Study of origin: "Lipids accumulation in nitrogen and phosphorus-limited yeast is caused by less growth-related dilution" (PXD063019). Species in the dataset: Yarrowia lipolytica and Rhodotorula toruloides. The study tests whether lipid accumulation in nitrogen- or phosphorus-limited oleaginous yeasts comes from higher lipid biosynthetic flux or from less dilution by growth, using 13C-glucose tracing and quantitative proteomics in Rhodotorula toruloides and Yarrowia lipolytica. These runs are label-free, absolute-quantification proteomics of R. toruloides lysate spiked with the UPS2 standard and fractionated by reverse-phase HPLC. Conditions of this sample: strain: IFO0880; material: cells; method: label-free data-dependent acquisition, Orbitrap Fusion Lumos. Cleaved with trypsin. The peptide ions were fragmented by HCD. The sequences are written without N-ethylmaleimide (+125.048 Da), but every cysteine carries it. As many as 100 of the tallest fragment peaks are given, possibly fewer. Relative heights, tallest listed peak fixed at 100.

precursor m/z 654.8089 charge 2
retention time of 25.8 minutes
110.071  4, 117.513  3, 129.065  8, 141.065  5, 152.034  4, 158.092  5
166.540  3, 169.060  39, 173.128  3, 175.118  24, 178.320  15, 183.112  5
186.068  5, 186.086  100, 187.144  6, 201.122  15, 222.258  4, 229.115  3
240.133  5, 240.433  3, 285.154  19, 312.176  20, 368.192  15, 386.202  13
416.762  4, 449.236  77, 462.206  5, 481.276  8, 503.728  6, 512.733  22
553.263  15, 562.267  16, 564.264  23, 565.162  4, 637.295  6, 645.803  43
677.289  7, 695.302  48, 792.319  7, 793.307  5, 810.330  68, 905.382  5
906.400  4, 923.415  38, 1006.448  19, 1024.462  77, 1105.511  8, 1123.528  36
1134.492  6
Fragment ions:
- 110.071: imm(H)
- 158.092: a2+
- 169.060: b2-NH3+
- 173.128: int. VT-CO
- 175.118: y1+
- 183.112: int. VT-H2O
- 186.086: b2+
- 201.122: int. VT
- 229.115: int. ID
- 285.154: b3+
- 312.176: y2+
- 368.192: b4-H2O+
- 386.202: b4+
- 449.236: y3+
- 462.206: y7++
- 481.276: b5-H2O+
- 503.728: y8-H2O++
- 512.733: y8++
- 553.263: y9-H2O++
- 562.267: y9++
- 564.264: y4+
- 645.803: parent-H2O++
- 677.289: y5-H2O+
- 695.302: y5+
- 792.319: y6-H2O+
- 793.307: y6-NH3+
- 810.330: y6+
- 923.415: y7+
- 1006.448: y8-H2O+
- 1024.462: y8+
- 1105.511: y9-H2O+
- 1123.528: y9+
- 1134.492: b10+
Interpretation: GQVTIDMDHHR, probability 0.99
Elemental formula: C53H85N19O18S | Calculated mass: 1307.6041 Da | Backbone bonds with an ion: 9 of 10 | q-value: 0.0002 | Stretches of unproven order: G1-Q2